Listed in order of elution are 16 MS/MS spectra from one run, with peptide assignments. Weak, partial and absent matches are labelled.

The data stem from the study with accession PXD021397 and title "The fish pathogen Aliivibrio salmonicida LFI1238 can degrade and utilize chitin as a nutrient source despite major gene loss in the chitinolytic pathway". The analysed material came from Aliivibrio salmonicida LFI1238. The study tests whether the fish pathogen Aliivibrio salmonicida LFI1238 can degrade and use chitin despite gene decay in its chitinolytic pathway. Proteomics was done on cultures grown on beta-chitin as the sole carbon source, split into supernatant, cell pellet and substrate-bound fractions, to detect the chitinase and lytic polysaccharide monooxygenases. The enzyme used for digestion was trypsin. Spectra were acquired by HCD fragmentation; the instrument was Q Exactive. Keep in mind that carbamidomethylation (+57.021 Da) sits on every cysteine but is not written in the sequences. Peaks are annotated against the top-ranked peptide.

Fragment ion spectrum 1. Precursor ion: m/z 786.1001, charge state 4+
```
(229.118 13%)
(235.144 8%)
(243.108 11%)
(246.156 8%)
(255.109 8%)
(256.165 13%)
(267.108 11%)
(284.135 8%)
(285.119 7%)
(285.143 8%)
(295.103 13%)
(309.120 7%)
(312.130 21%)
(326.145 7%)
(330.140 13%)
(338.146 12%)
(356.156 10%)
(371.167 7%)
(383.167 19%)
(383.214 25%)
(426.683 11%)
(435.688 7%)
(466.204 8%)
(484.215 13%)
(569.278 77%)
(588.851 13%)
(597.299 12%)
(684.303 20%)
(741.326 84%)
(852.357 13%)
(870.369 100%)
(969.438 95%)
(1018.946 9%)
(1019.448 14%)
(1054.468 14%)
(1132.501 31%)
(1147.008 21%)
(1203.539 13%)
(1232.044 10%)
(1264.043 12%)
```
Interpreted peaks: -
Assignment: no reliable match

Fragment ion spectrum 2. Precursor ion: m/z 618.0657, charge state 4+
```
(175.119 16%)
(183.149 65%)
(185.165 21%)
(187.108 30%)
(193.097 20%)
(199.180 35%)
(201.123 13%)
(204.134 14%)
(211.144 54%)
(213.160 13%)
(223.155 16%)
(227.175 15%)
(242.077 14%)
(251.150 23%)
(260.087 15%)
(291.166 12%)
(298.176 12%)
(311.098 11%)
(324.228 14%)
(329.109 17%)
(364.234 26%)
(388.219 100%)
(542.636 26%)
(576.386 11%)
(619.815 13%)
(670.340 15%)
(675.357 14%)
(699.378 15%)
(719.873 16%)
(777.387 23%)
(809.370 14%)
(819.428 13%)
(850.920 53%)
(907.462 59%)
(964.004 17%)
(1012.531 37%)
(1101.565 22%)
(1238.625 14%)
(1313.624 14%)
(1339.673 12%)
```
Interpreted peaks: -
Assignment: unknown

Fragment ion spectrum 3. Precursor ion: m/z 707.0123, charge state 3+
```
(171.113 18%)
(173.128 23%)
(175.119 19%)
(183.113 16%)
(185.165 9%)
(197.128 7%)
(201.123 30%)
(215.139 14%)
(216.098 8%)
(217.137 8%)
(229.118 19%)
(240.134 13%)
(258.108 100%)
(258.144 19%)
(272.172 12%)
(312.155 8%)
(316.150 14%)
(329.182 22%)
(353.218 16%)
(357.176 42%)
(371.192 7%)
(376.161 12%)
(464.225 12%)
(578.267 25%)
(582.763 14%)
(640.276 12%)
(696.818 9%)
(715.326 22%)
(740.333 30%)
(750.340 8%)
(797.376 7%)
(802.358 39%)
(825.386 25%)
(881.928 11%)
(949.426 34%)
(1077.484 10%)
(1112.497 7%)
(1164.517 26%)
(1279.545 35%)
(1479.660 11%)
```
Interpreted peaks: -
Assignment: unknown

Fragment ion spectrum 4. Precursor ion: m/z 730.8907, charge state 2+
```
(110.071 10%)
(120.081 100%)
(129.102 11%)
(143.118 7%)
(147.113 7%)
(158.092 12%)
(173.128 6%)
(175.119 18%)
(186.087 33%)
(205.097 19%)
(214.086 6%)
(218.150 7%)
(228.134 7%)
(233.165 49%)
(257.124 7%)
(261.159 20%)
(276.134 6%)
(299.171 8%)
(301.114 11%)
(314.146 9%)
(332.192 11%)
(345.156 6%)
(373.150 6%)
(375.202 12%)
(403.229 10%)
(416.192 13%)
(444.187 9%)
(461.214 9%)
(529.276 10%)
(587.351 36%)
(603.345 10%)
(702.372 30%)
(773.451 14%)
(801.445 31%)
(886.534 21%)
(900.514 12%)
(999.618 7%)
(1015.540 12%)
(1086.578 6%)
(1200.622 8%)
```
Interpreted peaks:
129.102	y1-H2O
147.113	y1
702.372	b7
1015.540	b10
Assignment: TGIKGMNAIELADK, probability 0.45; or anything else, probability 0.55

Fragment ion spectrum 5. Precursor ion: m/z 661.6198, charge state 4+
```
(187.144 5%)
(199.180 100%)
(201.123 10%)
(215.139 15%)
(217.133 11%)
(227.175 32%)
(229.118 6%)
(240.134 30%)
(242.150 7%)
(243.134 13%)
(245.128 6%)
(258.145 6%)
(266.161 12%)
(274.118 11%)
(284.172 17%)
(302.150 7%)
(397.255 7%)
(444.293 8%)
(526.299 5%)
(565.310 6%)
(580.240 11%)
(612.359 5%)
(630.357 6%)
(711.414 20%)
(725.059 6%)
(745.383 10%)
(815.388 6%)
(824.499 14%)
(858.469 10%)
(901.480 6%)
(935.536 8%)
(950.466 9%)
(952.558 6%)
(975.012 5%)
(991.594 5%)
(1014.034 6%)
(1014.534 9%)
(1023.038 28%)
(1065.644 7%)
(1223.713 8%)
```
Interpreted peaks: -
Assignment: unassigned

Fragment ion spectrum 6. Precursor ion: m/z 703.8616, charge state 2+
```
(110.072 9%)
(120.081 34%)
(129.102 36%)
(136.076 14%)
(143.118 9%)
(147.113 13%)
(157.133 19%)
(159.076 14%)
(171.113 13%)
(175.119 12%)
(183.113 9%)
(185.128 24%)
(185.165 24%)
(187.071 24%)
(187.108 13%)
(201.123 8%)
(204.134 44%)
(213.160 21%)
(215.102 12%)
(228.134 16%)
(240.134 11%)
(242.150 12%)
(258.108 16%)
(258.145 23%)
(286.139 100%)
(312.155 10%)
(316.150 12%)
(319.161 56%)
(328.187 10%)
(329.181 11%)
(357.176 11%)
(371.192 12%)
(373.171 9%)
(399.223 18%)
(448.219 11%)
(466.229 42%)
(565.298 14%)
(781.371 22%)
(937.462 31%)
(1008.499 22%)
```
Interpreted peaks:
129.102	y1-H2O
136.076	imm(Y)
147.113	y1
258.145	y2-NH3
328.187	b3
329.181	y3-NH3
399.223	b4
1008.499	y9
Assignment: VVEAYGEEALAQK, probability 0.35; or [Acetyl]-KISM[Oxidation]IAAMANNGK, probability 0.05; or anything else, probability 0.60
More than one peptide fits the precursor and some of the fragments.

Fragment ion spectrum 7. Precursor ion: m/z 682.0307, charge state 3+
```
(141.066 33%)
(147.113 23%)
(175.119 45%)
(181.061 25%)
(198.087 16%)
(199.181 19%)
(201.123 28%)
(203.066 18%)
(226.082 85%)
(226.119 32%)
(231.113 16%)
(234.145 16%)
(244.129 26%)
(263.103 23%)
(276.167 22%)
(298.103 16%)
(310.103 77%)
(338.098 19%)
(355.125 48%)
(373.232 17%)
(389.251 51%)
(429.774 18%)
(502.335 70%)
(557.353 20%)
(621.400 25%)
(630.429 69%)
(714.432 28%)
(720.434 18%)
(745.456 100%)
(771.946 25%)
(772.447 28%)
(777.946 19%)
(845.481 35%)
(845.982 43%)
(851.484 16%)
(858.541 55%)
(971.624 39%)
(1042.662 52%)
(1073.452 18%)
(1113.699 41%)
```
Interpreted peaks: -
Assignment: not identified

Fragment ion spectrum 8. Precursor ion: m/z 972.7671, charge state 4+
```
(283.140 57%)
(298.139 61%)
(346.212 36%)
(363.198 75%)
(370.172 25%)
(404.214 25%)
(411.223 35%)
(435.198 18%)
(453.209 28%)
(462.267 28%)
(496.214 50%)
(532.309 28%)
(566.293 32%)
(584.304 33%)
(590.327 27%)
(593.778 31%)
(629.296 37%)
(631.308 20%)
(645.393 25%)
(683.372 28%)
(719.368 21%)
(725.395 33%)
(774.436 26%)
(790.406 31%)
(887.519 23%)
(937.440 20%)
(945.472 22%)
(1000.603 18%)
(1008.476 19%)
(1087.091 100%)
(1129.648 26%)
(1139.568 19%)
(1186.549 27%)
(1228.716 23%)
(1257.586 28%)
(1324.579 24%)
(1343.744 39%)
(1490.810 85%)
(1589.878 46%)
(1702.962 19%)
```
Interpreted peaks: -
Assignment: not identified

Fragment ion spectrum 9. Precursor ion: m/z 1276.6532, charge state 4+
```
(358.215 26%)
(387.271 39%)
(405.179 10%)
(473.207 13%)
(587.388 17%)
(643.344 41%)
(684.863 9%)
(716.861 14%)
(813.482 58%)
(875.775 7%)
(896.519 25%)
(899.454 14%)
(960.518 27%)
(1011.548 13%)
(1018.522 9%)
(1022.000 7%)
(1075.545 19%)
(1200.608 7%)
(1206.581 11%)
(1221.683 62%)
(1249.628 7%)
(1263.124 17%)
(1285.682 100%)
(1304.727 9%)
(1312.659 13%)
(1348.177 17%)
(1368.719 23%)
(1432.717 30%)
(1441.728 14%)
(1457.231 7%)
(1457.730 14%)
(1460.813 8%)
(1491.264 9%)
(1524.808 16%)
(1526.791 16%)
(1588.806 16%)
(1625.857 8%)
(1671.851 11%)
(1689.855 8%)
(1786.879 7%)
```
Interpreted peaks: -
Assignment: no peptide assigned

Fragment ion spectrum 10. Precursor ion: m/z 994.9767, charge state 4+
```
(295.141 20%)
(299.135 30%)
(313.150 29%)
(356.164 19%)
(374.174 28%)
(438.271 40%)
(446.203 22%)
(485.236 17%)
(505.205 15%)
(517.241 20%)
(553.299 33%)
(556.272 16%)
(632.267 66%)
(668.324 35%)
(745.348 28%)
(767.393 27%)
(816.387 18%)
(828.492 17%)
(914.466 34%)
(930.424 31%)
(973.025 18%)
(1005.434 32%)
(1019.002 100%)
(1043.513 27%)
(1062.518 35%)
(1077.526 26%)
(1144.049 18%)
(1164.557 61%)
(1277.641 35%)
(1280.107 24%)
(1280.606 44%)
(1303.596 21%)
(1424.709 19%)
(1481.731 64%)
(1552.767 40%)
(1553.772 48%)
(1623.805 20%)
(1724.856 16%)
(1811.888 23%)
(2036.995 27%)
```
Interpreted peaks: -
Assignment: not identified

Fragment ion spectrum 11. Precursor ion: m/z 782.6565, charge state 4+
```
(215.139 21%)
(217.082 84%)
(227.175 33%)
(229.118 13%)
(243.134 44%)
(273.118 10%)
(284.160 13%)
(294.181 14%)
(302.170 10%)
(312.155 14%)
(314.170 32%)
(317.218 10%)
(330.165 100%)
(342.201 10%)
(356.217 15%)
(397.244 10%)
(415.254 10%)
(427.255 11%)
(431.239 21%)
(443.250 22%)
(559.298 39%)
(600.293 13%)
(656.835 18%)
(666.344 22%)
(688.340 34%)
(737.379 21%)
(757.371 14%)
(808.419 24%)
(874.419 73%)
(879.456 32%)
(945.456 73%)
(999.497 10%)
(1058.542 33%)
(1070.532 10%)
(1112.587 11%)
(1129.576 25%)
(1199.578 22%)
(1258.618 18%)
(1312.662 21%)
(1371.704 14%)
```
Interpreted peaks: -
Assignment: unidentified

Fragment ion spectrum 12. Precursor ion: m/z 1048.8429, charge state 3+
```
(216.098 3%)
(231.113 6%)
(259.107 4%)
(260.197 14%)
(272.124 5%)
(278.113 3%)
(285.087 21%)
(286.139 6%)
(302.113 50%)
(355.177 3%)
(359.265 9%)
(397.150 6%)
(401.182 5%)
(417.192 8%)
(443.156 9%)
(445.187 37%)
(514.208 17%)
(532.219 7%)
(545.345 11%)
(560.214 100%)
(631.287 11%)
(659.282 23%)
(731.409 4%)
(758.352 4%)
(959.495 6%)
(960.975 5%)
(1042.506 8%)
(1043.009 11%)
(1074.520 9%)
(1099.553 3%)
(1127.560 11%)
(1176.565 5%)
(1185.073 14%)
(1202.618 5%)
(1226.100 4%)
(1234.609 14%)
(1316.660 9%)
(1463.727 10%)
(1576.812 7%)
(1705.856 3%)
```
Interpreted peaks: -
Assignment: no reliable match

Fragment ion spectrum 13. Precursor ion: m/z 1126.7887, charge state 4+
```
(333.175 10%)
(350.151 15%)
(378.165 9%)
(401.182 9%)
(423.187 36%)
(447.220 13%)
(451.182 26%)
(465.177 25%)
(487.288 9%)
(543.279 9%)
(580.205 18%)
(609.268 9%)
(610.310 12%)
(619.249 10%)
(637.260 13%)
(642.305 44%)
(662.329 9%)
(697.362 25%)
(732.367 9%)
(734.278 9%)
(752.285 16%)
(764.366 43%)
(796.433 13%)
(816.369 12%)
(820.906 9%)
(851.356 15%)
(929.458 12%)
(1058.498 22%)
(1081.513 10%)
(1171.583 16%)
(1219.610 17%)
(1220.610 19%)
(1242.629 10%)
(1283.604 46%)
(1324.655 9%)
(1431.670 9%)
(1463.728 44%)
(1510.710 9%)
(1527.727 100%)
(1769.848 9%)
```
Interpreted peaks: -
Assignment: no peptide assigned

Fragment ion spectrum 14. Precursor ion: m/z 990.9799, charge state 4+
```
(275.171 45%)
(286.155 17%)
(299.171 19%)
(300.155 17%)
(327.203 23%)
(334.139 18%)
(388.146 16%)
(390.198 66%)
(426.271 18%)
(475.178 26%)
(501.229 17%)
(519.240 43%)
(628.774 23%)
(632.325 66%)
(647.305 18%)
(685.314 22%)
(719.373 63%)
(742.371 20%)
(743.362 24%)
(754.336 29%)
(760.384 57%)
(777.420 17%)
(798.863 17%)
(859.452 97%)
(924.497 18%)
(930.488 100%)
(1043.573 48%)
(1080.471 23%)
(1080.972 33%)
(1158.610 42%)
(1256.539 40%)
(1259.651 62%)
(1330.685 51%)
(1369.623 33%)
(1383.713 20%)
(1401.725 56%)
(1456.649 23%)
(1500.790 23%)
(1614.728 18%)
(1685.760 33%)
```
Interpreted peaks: -
Assignment: no confident match

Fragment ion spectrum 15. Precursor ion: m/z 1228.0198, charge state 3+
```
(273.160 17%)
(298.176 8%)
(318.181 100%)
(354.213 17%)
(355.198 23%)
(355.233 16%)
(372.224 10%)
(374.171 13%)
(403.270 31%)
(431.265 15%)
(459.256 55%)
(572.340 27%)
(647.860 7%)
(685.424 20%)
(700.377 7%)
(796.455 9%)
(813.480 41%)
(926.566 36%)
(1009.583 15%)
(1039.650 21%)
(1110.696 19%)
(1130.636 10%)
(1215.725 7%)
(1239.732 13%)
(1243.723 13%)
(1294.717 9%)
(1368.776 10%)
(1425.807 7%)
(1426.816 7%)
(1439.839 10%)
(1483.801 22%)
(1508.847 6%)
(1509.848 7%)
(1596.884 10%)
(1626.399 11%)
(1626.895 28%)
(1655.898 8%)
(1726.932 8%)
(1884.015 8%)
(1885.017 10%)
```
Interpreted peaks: -
Assignment: unassigned

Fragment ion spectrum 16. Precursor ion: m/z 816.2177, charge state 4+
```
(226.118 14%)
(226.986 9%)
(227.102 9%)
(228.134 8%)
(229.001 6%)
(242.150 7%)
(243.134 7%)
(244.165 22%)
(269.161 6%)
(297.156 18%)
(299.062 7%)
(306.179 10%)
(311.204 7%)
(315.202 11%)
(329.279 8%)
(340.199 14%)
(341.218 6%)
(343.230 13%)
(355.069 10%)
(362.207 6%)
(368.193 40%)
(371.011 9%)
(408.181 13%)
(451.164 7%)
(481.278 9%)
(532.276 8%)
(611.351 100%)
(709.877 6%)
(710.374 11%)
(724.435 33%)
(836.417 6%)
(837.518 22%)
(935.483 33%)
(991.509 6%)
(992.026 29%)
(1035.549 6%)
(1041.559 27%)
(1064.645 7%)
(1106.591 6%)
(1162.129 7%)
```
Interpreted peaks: -
Assignment: no confident match
A peptide near this m/z would explain some peaks: VVYSTVDAIEKHVLEADLVIGAVLIPGAAAPK/4 at m/z 815.46, with y2 244.165, y3 315.202, b3 362.207, y7 611.351, y8 724.435, y9 837.518, y12 1064.645